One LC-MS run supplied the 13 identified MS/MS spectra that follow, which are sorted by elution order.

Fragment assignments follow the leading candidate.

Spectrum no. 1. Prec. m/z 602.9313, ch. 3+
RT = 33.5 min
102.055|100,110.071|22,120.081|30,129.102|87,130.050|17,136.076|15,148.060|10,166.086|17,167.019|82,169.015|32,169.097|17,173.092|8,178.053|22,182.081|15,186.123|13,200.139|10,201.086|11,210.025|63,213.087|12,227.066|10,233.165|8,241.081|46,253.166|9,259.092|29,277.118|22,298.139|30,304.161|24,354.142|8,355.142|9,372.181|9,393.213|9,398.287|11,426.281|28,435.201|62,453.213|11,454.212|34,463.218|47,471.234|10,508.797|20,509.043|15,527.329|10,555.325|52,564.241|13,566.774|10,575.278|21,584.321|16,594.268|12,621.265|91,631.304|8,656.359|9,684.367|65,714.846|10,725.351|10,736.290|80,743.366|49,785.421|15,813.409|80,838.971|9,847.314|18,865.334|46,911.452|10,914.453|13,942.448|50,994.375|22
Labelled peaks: immonium E (102.055), y1-18 (130.050), y1 (148.060), int EE-18 (241.081), b2-17 (253.166), int EE (259.092), y2 (304.161), a4 (398.287), b4 (426.281), y3 (435.201), b8-17(2+) (463.218), a5 (527.329), b5 (555.325), y4 (564.241), y5 (621.265), b6 (684.367), y6 (736.290), b7 (813.409), y7 (865.334), a8 (914.453), b8 (942.448), y8 (994.375)
Peptide candidates: {"IRGVEEEEEDGEMRE": 0.99}
Chemical formula: C71H115N21O32S
Mass error: -0.9 ppm
Precursor neutral mass: 1805.772 Da

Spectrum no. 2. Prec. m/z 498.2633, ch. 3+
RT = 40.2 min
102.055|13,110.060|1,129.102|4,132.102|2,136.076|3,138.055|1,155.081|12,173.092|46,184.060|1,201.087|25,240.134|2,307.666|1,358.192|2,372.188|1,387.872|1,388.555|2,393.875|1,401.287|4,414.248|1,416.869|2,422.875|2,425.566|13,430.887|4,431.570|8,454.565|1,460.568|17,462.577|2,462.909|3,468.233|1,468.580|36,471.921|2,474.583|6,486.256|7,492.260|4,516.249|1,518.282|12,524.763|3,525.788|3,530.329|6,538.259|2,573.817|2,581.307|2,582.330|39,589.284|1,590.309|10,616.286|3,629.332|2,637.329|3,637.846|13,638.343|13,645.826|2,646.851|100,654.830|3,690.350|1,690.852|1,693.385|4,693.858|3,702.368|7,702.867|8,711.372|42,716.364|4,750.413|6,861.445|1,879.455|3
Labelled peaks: immonium E (102.055), y1 (132.102), immonium Y (136.076), a2 (173.092), b2 (201.087), b5(2+) (307.666), b6(2+) (372.188), y9(3+) (388.555), y3 (401.287), int EKR (414.248), y10(3+) (431.570), y11(3+) (474.583), parent-18(3+) (492.260), y8(2+) (518.282), y4 (530.329), y9-17(2+) (573.817), y9(2+) (582.330), b10-17(2+) (616.286), y10-18(2+) (637.846), y10-17(2+) (638.343), y10(2+) (646.851), y11-18(2+) (702.368), y11-18(2+)+i (702.867), y11(2+) (711.372), y6 (750.413), y7-18 (861.445), y7 (879.455)
Peptide candidates: {"AEEKREGYERLL": 0.99}
Chemical formula: C64H105N19O22
Mass error: -0.1 ppm
Precursor neutral mass: 1491.768 Da

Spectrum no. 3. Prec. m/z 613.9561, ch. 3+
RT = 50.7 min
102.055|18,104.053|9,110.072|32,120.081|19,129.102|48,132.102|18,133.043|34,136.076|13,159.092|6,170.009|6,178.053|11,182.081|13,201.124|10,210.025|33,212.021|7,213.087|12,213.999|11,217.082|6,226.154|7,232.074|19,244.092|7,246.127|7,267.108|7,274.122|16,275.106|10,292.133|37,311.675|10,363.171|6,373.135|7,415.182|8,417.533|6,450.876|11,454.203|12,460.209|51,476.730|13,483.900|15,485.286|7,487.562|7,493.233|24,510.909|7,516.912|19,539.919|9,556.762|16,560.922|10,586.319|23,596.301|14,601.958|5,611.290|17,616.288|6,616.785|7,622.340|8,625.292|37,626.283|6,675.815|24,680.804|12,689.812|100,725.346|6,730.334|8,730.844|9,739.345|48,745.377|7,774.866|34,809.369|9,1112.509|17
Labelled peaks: immonium E (102.055), immonium M (104.053), immonium H (110.072), y1 (132.102), immonium C(cam) (133.043), int IS (201.124), int AC[Carbamidomethyl] (232.074), int EH (267.108), y2-18 (274.122), y2 (292.133), b5(2+) (311.675), y3 (363.171), b4 (485.286), b9(2+) (556.762), b10-18(2+) (616.288), b10-17(2+) (616.785), b5 (622.340), b10(2+) (625.292), b11-18(2+) (680.804), b11(2+) (689.812), b12-18(2+) (730.334), b12(2+) (739.345), b13(2+) (774.866), b9 (1112.509)
Peptide candidates: {"RQISHTEMEHEVAC[Carbamidomethyl]L": 0.99}
Chemical formula: C75H122N24O26S2
Mass error: +3.3 ppm
Precursor neutral mass: 1838.846 Da

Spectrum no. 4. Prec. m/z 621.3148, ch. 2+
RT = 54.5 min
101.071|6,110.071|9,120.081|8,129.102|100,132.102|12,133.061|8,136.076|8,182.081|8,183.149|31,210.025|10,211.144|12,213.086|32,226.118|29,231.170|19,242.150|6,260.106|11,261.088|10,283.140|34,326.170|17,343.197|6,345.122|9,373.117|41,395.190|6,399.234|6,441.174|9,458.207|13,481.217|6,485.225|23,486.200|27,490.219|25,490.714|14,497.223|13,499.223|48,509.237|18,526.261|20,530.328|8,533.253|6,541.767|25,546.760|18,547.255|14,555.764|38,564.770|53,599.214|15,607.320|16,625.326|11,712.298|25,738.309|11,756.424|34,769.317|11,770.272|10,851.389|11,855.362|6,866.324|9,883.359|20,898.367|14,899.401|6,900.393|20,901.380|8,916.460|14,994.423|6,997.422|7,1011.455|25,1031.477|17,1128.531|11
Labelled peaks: y1 (132.102), a2 (183.149), b2 (211.144), y2 (231.170), b3 (326.170), int PDC[Carbamidomethyl] (373.117), int GNKV (399.234), a4 (458.207), b4 (486.200), b9-18(2+) (497.223), int PEGNK (526.261), y5 (530.328), b10-18(2+) (546.760), b10-17(2+) (547.255), b10(2+) (555.764), y10(2+) (564.770), int PDC[Carbamidomethyl]PE (599.214), int PEGNKV (625.326), b6 (712.298), y7 (756.424), b7 (769.317), a8 (855.362), b8 (883.359), y8 (916.460), b9-17 (994.423), b9 (1011.455), y9 (1031.477), y10 (1128.531)
Peptide candidates: {"LPDC[Carbamidomethyl]PEGNKVL": 0.99}
Chemical formula: C53H88N14O18S
Mass error: +2.3 ppm
Precursor neutral mass: 1240.615 Da

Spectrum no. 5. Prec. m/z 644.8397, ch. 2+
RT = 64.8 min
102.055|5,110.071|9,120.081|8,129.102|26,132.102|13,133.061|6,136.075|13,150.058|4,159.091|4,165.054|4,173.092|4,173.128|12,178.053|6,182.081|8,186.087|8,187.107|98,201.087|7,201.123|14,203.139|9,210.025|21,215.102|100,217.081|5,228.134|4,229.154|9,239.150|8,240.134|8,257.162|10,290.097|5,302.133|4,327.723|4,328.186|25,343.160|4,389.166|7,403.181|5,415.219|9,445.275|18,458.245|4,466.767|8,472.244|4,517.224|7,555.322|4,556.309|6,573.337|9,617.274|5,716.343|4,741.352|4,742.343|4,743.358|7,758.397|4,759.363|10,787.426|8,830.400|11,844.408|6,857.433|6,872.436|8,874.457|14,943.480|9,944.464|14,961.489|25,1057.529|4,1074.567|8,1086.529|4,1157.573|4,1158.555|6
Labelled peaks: y1 (132.102), int LS-28 (173.128), int NA (186.087), a2 (187.107), int LS (201.123), y2 (203.139), b2 (215.102), int VQ (228.134), int QK (257.162), int SSD (290.097), int SDV (302.133), b3 (328.186), int DVQ (343.160), int SSDV (389.166), int LSSD (403.181), b4 (415.219), y4 (445.275), y9-18(2+) (472.244), y5-17 (556.309), y5 (573.337), b6 (617.274), b7 (716.343), y7 (787.426), b8 (844.408), y8-17 (857.433), y8 (874.457), y9-18 (943.480), y9-17 (944.464), y9 (961.489), y10 (1074.567), b10 (1086.529), b11 (1157.573)
Peptide candidates: {"DVLSSDVQKNAL": 0.99}
Chemical formula: C54H93N15O21
Mass error: -1.7 ppm
Precursor neutral mass: 1287.665 Da

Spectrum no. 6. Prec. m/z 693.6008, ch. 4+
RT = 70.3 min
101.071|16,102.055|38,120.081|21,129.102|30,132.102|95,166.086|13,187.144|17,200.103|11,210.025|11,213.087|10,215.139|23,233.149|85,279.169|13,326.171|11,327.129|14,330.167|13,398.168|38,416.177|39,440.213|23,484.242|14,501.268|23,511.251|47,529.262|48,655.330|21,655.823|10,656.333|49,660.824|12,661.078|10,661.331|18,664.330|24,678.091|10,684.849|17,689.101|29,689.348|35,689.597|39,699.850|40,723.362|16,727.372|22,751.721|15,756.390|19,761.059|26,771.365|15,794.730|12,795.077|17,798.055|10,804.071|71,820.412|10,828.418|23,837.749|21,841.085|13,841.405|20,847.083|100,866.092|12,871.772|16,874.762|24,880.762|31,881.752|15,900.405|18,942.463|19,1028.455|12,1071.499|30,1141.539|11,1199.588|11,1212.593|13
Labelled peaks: immonium Q (101.071), immonium E (102.055), y1 (132.102), int QA (200.103), y2-18 (215.139), y2 (233.149), int ATNE (416.177), y9-18(2+) (529.262), b12-18(2+) (655.330), b12-17(2+) (655.823), b6 (656.333), y6 (661.331), b12(2+) (664.330), parent-18(4+) (689.101), parent-17(4+) (689.348), parent-17(4+)+i (689.597), b13(2+) (699.850), b20(3+) (723.362), b7 (727.372), b14(2+) (756.390), b21(3+) (761.059), b22(3+) (804.071), b15(2+) (820.412), b8 (828.418), b23(3+) (847.083), b24(3+) (880.762), b9 (942.463), b10 (1071.499), b11 (1199.588)
Peptide candidates: {"RLAAEDATNEKQALQGEREGLEETL": 0.99}
Chemical formula: C114H191N35O45
Mass error: +0.3 ppm
Precursor neutral mass: 2770.374 Da

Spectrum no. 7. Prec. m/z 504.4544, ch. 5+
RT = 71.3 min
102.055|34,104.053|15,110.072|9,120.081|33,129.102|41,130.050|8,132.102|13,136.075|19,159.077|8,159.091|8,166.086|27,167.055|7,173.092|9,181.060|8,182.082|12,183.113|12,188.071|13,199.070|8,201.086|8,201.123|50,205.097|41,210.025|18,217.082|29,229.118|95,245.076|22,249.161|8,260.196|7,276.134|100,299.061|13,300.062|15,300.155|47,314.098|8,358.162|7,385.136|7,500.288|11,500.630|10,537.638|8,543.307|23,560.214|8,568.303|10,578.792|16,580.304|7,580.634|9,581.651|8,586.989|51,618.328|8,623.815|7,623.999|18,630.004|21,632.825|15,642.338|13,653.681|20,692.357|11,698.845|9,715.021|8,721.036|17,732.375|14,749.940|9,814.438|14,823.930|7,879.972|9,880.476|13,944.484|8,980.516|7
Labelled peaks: immonium E (102.055), immonium M (104.053), y1 (132.102), a2 (201.123), b2 (229.118), y2 (260.196), b3 (358.162), y12(3+) (500.288), y13(3+) (543.307), b5 (560.214), y14(3+) (586.989), y15(3+) (630.004), y16(3+) (653.681), y18(3+) (721.036), y12(2+) (749.940), y14(2+) (879.972), y14(2+)+i (880.476), y15(2+) (944.484)
Peptide candidates: {"LDESDAEMELRAKEEERLNKL": 0.90}
Chemical formula: C104H176N30O40S
Mass error: -1.0 ppm
Precursor neutral mass: 2517.236 Da

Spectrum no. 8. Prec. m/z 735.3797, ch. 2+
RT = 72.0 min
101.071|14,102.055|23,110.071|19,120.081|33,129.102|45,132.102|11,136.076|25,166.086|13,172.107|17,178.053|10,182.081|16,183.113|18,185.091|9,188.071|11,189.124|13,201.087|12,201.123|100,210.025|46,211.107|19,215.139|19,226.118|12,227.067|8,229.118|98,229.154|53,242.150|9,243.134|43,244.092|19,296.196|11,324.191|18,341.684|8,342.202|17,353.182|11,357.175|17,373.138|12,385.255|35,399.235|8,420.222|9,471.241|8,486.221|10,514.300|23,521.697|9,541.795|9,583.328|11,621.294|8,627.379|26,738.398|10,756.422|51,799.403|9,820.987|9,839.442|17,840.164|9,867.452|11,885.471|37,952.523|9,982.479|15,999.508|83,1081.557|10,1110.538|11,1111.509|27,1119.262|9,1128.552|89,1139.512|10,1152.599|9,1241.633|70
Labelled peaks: a1 (102.055), y1 (132.102), a2 (201.123), b2-18 (211.107), int IE-28 (215.139), b2 (229.118), y2 (229.154), int IE (243.134), int EN (244.092), b3-18 (324.191), b3 (342.202), int IEN (357.175), int ENE (373.138), y3 (385.255), int LER (399.235), b4 (471.241), int IENE (486.221), y4 (514.300), y5 (627.379), y6 (756.422), y7-18 (867.452), y7 (885.471), y8-17 (982.479), y8 (999.508), y9-18 (1110.538), y9 (1128.552), y10 (1241.633)
Peptide candidates: {"EVIENEELERPL": 0.99}
Chemical formula: C63H104N16O24
Mass error: +2.7 ppm
Precursor neutral mass: 1468.745 Da

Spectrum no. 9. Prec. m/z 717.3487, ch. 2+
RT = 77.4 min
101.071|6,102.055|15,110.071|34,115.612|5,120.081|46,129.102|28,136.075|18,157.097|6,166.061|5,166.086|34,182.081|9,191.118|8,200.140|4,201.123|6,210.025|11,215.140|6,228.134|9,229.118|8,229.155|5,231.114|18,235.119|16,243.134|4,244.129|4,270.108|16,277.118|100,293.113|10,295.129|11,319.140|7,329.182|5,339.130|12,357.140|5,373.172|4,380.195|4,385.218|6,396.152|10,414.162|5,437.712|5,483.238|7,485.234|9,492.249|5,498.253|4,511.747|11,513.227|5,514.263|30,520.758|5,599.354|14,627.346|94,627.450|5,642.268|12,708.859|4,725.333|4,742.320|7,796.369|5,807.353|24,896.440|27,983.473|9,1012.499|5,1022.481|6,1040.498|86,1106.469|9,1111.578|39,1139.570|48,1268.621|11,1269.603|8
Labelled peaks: immonium E (102.055), immonium F (120.081), int GV-28 (129.102), int GV (157.097), y1 (166.086), int VE-28 (201.123), int EL-28 (215.140), int VE (229.118), int EL (243.134), int SGV (244.129), int PGD (270.108), y2-18 (277.118), y2 (295.129), int PGDS (357.140), int SGVE (373.172), b3 (385.218), int PGDSG (414.162), b9-18(2+) (483.238), b9(2+) (492.249), b10-18(2+) (511.747), int PGDSGV (513.227), b4 (514.263), b10(2+) (520.758), a5 (599.354), b5 (627.346), y8 (807.353), b8 (896.440), b9 (983.473), a10 (1012.499), b10-18 (1022.481), b10 (1040.498), a11 (1111.578), b11 (1139.570), b12 (1268.621)
Peptide candidates: {"RVEELPGDSGVEF": 0.99}
Chemical formula: C62H96N16O23
Mass error: -0.4 ppm
Precursor neutral mass: 1432.683 Da

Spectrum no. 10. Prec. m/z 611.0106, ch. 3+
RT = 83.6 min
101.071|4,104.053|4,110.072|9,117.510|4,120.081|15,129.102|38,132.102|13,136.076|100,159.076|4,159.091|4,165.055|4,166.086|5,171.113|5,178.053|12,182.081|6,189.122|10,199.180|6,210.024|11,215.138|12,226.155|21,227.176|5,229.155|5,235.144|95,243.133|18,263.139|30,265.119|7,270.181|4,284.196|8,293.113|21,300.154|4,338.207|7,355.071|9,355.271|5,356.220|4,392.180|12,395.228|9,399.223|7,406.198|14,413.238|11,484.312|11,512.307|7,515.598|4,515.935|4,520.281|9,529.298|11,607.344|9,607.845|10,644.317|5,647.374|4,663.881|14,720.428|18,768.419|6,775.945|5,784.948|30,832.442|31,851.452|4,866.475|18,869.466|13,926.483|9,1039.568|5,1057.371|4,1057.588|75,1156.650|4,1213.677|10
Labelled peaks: y1 (132.102), immonium Y (136.076), int TG (159.076), y2-18 (171.113), y2 (189.122), int LL-28 (199.180), int EL-28 (215.138), int PK (226.155), int LL (227.176), a2 (235.144), int EL (243.133), b2 (263.139), int YE-28 (265.119), int LGV (270.181), int LLG (284.196), int YE (293.113), int ELL-18 (338.207), int ELL (356.220), b3 (392.180), int YEL (406.198), int ELLG (413.238), y10(2+) (529.298), y12(2+) (607.344), y12(2+)+i (607.845), y13(2+) (663.881), y14(2+) (720.428), y15-18(2+) (775.945), y15(2+) (784.948), y8 (832.442), y16(2+) (866.475), y10-18 (1039.568), y10 (1057.588), y11 (1156.650), y12 (1213.677)
Peptide candidates: {"VYELLGVPKPKESTTGL": 0.99}
Chemical formula: C84H139N19O26
Mass error: -2.1 ppm
Precursor neutral mass: 1830.010 Da

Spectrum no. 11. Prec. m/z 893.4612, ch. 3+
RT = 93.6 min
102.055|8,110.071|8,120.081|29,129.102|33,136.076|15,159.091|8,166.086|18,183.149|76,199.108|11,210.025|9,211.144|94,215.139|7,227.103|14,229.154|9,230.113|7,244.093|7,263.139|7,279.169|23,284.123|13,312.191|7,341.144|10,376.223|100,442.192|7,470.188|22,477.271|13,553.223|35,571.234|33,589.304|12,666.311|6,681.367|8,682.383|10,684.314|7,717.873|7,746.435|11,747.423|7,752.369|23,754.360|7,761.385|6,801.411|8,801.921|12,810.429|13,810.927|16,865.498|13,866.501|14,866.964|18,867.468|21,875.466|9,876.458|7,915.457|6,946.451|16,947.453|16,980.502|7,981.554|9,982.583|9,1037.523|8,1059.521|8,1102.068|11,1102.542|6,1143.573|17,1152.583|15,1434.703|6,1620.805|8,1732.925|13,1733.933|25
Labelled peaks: immonium E (102.055), immonium F (120.081), immonium Y (136.076), y1 (166.086), b2 (215.139), int EGG (244.093), y2 (279.169), int PEG (284.123), int TPL (312.191), int PEGG (341.144), y3 (376.223), int PEGGE (470.188), y4 (477.271), int PEGGET (571.234), b5 (589.304), int PKQTQV (682.383), b6 (752.369), b14-18(2+) (801.411), b14-17(2+) (801.921), b14(2+) (810.429), b14(2+)+i (810.927), b15(2+) (866.964), b15(2+)+i (867.468), y9 (946.451), y9+i (947.453), y10 (1059.521), b21-17(2+) (1143.573), b15 (1732.925), b15+i (1733.933)
Peptide candidates: {"ITKMDYPKQTQVSVLPEGGETPLF": 0.90}
Chemical formula: C121H192N28O38S
Mass error: -2.1 ppm
Precursor neutral mass: 2677.362 Da

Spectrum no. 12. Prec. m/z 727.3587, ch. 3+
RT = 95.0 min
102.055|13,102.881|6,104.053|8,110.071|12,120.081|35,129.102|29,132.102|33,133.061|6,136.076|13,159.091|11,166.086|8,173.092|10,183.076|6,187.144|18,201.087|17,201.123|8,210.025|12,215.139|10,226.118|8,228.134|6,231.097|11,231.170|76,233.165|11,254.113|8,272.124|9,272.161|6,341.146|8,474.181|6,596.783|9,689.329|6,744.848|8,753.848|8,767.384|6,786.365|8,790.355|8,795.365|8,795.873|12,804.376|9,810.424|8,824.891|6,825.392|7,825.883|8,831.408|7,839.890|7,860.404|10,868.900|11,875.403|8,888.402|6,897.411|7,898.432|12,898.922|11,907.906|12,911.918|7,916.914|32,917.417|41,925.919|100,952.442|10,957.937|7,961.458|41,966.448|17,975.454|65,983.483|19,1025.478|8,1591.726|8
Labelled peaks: a1 (102.055), immonium M (104.053), y1 (132.102), a2 (173.092), b2-18 (183.076), b2 (201.087), int TE (231.097), y2 (231.170), b3-18 (254.113), b3 (272.124), b4-18 (341.146), b5 (474.181), b14-18(2+) (744.848), b14(2+) (753.848), b15-18(2+) (795.365), b15-17(2+) (795.873), b15(2+) (804.376), y15(2+) (810.424), b16(2+) (868.900), b17-18(2+) (888.402), b17(2+) (897.411), b18-18(2+) (916.914), b18-17(2+) (917.417), b18(2+) (925.919), b19-18(2+) (966.448), b19(2+) (975.454)
Peptide candidates: {"EAASDSMKRLQSAMTEGGVVL": 0.99}
Chemical formula: C89H154N26O33S2
Mass error: -3.2 ppm
Precursor neutral mass: 2179.054 Da

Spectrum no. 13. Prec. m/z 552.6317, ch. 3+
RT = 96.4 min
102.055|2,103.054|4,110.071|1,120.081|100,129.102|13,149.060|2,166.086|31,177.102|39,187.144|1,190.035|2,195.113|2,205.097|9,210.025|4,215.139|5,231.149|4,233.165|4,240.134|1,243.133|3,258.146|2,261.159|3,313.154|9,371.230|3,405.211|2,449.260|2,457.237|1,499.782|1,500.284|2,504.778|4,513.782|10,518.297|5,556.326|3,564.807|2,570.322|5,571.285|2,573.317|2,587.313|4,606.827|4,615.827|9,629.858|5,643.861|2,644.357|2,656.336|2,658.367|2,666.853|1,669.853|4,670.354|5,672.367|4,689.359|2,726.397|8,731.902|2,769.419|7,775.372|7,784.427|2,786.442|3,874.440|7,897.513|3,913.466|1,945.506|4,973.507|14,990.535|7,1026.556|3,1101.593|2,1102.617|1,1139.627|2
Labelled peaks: immonium E (102.055), immonium F (120.081), y1 (166.086), a2 (177.102), b2 (205.097), int IE-28 (215.139), int FI-28 (233.165), int KE-18 (240.134), int IE (243.133), int KE (258.146), int FI (261.159), y2 (313.154), int KEI (371.230), int KEIF (518.297), b11-18(2+) (606.827), b11(2+) (615.827), y11(2+) (669.853), y11(2+)+i (670.354), b12(2+) (672.367), y12(2+) (726.397), b7 (775.372), b8 (874.440), b9 (973.507), b10 (1101.593)
Peptide candidates: {"GFIERGDVVKEIFF": 0.99}
Chemical formula: C79H118N18O21
Mass error: +0.8 ppm
Precursor neutral mass: 1654.873 Da

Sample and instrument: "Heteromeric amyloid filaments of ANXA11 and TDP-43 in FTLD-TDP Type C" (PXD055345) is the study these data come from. The sample comes from Homo sapiens. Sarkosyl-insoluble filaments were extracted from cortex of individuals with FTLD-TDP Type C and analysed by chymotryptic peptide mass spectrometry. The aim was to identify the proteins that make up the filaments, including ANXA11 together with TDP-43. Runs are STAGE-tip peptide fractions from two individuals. The protease here was chymotrypsin. Instrument and fragmentation method: Q Exactive Plus, HCD.